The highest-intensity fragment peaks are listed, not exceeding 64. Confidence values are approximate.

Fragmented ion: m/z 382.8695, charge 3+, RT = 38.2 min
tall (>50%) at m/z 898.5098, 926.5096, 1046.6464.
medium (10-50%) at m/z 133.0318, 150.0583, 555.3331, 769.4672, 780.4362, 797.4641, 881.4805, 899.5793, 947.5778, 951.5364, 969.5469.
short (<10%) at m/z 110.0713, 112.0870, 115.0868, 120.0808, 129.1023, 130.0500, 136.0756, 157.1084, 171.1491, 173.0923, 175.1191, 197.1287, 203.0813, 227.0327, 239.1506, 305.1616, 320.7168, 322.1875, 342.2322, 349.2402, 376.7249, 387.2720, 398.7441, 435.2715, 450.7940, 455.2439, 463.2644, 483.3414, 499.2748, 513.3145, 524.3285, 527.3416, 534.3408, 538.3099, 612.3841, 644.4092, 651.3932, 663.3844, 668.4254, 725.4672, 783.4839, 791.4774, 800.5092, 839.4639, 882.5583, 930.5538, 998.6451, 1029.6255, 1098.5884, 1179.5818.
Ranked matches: {"RIRELEEAM": "99%"}
Modifications: none; Elemental formula: C47H83N15O16S; Mass error: +0.3 ppm; Explained intensity: 52%; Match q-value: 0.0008; Taxon: Homo sapiens
Peak assignments: imm(R-17) 112.09 | y1 150.06 | b7-17^2+ 455.24 | b8^2+ 499.27 | a4 527.34 | b4-17 538.31 | b4 555.33 | b5-17 651.39 | b5 668.43 | a6 769.47 | b6-17 780.44 | b6 797.46 | a7 898.51 | b7 926.51
Likely interfering peptide: VVRKEVIRF, charge 3, m/z 382.58; its peaks: y2 322.19 | y3 435.27 | b4 483.34 | y4 534.34 | b5 612.38 | y5 663.38 | y6 791.48 | y7 947.58 | y8 1046.65

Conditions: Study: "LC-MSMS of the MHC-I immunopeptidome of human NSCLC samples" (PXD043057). The sample analysed here came from Homo sapiens. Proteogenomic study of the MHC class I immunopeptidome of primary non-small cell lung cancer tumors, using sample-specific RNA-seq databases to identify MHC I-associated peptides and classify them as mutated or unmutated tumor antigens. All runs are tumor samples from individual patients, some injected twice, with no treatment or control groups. Sample conditions: material: lung tumor tissue; clinical group: non-small cell lung carcinoma; extract: MHC class I immunoprecipitation (W6/32), eluted peptides. Protease digestion: not performed. Acquisition instrument: orbitrap.